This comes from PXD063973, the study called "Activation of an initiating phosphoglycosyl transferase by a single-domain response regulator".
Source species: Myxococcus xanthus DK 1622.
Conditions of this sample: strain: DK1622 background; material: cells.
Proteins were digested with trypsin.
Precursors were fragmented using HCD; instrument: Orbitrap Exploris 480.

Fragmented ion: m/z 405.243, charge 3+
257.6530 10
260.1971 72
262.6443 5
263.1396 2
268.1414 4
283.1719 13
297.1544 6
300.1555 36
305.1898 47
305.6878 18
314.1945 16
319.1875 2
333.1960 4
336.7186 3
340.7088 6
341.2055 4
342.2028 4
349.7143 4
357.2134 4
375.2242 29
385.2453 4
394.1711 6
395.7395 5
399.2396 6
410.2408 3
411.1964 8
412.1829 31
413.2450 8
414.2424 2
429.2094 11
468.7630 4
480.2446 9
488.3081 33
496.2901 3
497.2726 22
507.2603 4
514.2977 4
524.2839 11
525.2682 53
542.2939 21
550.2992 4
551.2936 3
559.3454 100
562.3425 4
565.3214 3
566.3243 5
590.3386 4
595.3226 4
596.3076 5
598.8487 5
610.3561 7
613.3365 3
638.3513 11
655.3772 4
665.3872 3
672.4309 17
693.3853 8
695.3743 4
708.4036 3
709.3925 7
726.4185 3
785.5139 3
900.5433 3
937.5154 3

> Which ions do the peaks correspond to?
y_2 = 260.1971, y_3 = 375.2242, y_4 = 488.3081, y_5 = 559.3454, y_6 = 672.4309, y_6 2+ = 336.7186, y_7 = 785.5139, y_8 = 900.5433, b_4 = 429.2094, b_5 = 542.2939, b_6 = 655.3772, b_7 = 726.4185, y_3-H2O = 357.2134, b_3-NH3 = 297.1544, b_4-H2O = 411.1964, b_4-NH3 = 412.1829, b_5-H2O = 524.2839, b_5-NH3 = 525.2682, b_5-H2O 2+ = 262.6443, b_5-NH3 2+ = 263.1396, b_6-NH3 = 638.3513, b_6-H2O 2+ = 319.1875, b_7-H2O = 708.4036, b_7-NH3 = 709.3925, b_9-H2O 2+ = 468.7630, a_5 = 514.2977, prec-H2O 3+ = 399.2396, int(ALD) = 300.1555, int(DIL) = 342.2028

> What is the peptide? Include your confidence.
  QGKDILALDLK	high, 99%

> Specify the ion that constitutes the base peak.
Ion: y_5. m/z: 559.3454. Corresponds to the last 5 residues (ALDLK), charge 1+.

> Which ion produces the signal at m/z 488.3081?
m/z 488.3081 = y_4; the last 4 residues (LDLK), charge 1+.